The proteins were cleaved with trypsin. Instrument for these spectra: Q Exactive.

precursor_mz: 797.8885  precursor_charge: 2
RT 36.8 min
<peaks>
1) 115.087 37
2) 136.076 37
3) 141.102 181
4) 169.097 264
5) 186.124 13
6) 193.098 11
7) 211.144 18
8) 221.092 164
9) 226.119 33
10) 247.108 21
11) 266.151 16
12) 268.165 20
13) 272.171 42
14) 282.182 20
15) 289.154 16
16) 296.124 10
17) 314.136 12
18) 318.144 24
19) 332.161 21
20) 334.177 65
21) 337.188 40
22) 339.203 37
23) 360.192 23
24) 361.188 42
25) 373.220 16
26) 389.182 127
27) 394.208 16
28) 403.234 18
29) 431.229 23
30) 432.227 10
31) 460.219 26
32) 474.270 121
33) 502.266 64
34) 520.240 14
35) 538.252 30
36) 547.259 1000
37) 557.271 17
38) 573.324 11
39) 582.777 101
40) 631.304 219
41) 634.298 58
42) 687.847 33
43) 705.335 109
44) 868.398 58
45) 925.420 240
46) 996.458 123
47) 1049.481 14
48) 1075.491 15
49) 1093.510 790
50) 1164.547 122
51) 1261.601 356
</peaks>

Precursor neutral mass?
Applying (m/z − 1.00728) × 2 yields 1593.762 Da.

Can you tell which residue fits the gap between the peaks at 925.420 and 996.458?
The peaks are 71.038 apart, matching alanine (A) with residue mass 71.037.

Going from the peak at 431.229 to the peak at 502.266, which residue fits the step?
Gap: 71.037 | Match: alanine (A) | Residue mass: 71.037

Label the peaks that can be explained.
136.076 (immonium Y) | 141.102 (internal-PA-CO) | 169.097 (internal-PA) | 193.098 (a2) | 211.144 (internal-LP) | 221.092 (b2) | 226.119 (internal-PAG) | 266.151 (internal-PAP) | 268.165 (internal-GLP) | 272.171 (y2) | 282.182 (internal-LPA) | 334.177 (b3) | 337.188 (internal-PAPA) | 339.203 (internal-GLPA) | 373.220 (y3) | 389.182 (internal-PAGY) | 394.208 (internal-PAPAG) | 403.234 (a4) | 431.229 (b4) | 432.227 (b4 iso1) | 460.219 (internal-PAGYA) | 474.270 (y4) | 502.266 (b5) | 538.252 (y10-H2O++) | 547.259 (y10++) | 557.271 (internal-PAPAGY) | 582.777 (y11++) | 631.304 (y12++) | 634.298 (y5) | 687.847 (y13++) | 705.335 (y6) | 868.398 (y7) | 925.420 (y8) | 996.458 (y9) | 1075.491 (y10-H2O) | 1093.510 (y10) | 1164.547 (y11) | 1261.601 (y12)

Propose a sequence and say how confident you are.
1) YGLPAPAGYAC[+57.0215]TTPR [99%]

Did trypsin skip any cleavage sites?
Count: 0.

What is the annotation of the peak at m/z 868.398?
Ion y7 is the peak at m/z 868.398: the last 7 residues (YACTTPR), charge 1+.

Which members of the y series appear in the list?
y2, y3, y4, y5, y6, y7, y8, y9, y10, y11, y12 and y13.